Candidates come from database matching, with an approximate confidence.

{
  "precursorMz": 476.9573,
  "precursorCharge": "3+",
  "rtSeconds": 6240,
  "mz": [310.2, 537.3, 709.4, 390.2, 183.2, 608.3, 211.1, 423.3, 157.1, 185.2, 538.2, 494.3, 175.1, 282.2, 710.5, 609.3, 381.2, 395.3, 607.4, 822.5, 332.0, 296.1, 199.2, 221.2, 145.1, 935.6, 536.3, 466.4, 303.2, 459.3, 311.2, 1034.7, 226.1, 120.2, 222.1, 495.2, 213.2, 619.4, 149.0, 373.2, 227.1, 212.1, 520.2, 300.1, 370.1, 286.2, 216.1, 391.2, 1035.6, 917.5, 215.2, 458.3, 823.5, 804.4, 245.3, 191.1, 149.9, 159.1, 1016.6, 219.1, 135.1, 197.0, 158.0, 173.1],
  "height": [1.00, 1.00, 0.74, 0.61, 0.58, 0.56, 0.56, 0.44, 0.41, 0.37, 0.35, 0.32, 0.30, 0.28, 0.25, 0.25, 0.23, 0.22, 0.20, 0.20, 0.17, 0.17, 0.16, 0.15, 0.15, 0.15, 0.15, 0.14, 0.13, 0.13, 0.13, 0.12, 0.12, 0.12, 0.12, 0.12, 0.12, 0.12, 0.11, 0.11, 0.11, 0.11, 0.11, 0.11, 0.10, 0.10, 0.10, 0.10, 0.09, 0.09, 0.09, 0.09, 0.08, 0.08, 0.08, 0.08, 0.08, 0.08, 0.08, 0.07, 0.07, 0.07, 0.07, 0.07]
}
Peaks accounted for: 175.1: y1; 303.2: y2; 390.2: y3; 537.3: y4; 608.3: y5; 709.4: y6; 822.5: y7; 935.6: y8; 1034.7: y9; 185.2: b2; 282.2: b3; 395.3: b4; 494.3: b5; 607.4: b6; 286.2: y2-NH3; 373.2: y3-NH3; 804.4: y7-H2O; 917.5: y8-H2O; 459.3: y8-H2O^2+; 1016.6: y9-H2O; 466.4: a5; 157.1: a2 or y1-H2O; 520.2: y4-NH3 or b10^2+; 120.2: F immonium; 391.2: y3 isotope; 495.2: b5 isotope; 538.2: y4 isotope; 609.3: y5 isotope; 710.5: y6 isotope; 823.5: y7 isotope; 1035.6: y9 isotope
Sequence: IAPIVILTAFSQR
Estimated confidence: 99%
Lower-ranked matches: none
Mods: none; Elemental formula: C67H113N17O17; Theoretical neutral mass: 1427.8500 Da; Mass error: +0.0 ppm; Cleavages seen: 11 of 12; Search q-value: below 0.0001; Source protein: Transcriptional regulatory protein PdtaR (MSMEG_3246, A0QXB9); Position in protein: 83-95; Organism: Mycolicibacterium smegmatis; Order not fixed by the main ion series: I1-A2

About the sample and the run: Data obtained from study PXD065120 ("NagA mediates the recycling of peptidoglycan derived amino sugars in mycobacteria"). Sample source (organism): Mycolicibacterium smegmatis. Conditions of this sample: material: whole cells; medium: Middlebrook 7H9; time: mid-exponential phase (OD600 0.8); genotype: nagA deletion mutant. Digestion of the proteins employed trypsin. The spectra were recorded on Orbitrap Fusion. MS2 resolution: low (0.5 m/z tolerance).